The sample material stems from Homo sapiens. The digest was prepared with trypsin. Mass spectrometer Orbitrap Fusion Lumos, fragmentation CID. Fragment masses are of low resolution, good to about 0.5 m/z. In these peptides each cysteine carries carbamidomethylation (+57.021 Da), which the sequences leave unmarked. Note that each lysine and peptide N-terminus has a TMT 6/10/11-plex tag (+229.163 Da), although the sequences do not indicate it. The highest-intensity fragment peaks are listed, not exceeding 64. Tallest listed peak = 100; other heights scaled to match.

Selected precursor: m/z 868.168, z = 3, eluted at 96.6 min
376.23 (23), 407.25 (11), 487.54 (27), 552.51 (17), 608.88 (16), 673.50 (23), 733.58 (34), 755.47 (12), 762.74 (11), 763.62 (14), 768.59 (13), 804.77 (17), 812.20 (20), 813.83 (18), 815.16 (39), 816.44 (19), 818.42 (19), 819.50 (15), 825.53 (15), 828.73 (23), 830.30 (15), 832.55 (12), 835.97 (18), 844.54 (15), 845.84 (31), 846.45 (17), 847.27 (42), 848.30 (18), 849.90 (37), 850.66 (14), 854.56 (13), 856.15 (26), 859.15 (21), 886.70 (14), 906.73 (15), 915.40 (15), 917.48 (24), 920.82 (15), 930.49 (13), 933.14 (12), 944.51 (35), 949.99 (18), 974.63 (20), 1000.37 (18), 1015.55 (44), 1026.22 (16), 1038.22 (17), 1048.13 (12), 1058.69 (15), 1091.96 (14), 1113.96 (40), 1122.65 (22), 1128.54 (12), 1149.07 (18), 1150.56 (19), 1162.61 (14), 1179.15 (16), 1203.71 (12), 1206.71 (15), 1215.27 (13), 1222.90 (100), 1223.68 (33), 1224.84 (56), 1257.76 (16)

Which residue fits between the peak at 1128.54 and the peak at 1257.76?
The interval measures 129.22 and matches glutamate (E), residue mass 129.04.

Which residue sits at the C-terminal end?
K = lysine.

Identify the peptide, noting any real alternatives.
EQQESLALEELELQKK
Posterior probability: 0.99

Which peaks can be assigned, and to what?
1015.55 b7 | 1113.96 b15++ or y15-H2O++ | 815.16 b12++ | 944.51 b6 | 733.58 y2 | 376.23 y1 | 673.50 y7++ | 1122.65 y15++ | 974.63 y4 | 552.51 y5++ | 1257.76 b9 | 844.54 y3-NH3 | 1058.69 y14++ | 830.30 y10++ | 886.70 y11++ | 1128.54 b8

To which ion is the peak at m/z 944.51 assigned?
The peak at m/z 944.51 belongs to b6, i.e. the first 6 residues (EQQESL), charge 1+.

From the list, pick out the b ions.
b6, b7, b8, b9 and b12.

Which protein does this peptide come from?
Golgin subfamily A member 4 (GOLGA4, Q13439), residues 530 to 545.